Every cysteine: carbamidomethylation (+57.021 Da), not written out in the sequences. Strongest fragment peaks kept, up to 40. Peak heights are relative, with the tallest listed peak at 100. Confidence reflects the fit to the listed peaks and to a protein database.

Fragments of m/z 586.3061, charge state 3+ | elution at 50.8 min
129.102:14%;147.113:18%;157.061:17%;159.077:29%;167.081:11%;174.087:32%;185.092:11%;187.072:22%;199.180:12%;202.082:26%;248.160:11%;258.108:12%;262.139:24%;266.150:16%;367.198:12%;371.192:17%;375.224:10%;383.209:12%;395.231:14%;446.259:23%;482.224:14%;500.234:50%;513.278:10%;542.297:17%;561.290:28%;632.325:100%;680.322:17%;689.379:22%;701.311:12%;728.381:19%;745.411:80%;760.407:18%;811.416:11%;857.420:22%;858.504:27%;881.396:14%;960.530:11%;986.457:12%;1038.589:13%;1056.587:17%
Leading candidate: NSPSVTDPTLIADALDK (confidence 0.99)
Precursor mass error: +4.2 ppm | Matched intensity: 68% | Cleavages seen: 9 of 16 | Protein: Platelet-derived growth factor D (PDGFD, Q9GZP0) | Protein positions: 196-212 | Organism: Homo sapiens | Stretches of unproven order: N1-S2, P3-D7, P8-L10
Fragment annotation: 129.10 -> y1-H2O, 147.11 -> y1, 159.08 -> internal-AD-CO, 167.08 -> internal-SP-H2O, 174.09 -> a2, 185.09 -> internal-SP, 187.07 -> internal-AD, 202.08 -> b2, 258.11 -> internal-ADA, 262.14 -> y2, 371.19 -> internal-SPSV, 375.22 -> y3, 446.26 -> y4, 500.23 -> internal-PSVTD, 561.29 -> y5, 632.33 -> y6, 701.31 -> b7, 728.38 -> y7-NH3, 745.41 -> y7, 881.40 -> b9-H2O, 1038.59 -> y10-H2O, 1056.59 -> y10

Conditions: The sample was sourced from Homo sapiens. These are HCD spectra.